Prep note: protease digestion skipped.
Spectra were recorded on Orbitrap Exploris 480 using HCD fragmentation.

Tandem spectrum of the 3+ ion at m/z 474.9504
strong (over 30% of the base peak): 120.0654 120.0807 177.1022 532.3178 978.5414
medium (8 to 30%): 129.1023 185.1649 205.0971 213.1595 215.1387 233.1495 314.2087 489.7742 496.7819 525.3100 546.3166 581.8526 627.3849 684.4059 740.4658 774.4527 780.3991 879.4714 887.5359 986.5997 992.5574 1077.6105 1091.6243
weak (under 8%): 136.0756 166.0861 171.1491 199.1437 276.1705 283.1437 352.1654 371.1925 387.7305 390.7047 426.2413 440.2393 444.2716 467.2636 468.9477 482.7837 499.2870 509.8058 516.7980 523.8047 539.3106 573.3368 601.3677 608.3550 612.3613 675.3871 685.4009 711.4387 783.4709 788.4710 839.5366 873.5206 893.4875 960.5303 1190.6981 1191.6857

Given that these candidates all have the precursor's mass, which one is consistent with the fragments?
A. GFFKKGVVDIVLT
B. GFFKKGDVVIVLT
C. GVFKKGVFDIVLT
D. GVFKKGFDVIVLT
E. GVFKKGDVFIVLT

B fits best. A count of matched b and y ions gives 10 for A, 14 for B, 7 for C, 9 for D and 7 for E.

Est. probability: 99%
Peak assignments: 120.0654 [y1], 233.1495 [y2], 205.0971 [b2], 352.1654 [b3], 608.3550 [b5], 780.3991 [b7], 390.7047 [b7^2], 879.4714 [b8], 440.2393 [b8^2], 978.5414 [b9], 489.7742 [b9^2], 1091.6243 [b10], 546.3166 [b10^2], 1190.6981 [b11], 215.1387 [y2-18], 314.2087 [y3-18], 601.3677 [y11-17^2], 960.5303 [b9-18], 177.1022 [a2], 468.9477 [precursor-18^3], 171.1491 [VV-28 internal], 185.1649 [VI-28 internal], 199.1437 [VV internal], 213.1595 [VI internal], 276.1705 [FK internal], 371.1925 [GDVV internal], 120.0807 [Imm-F]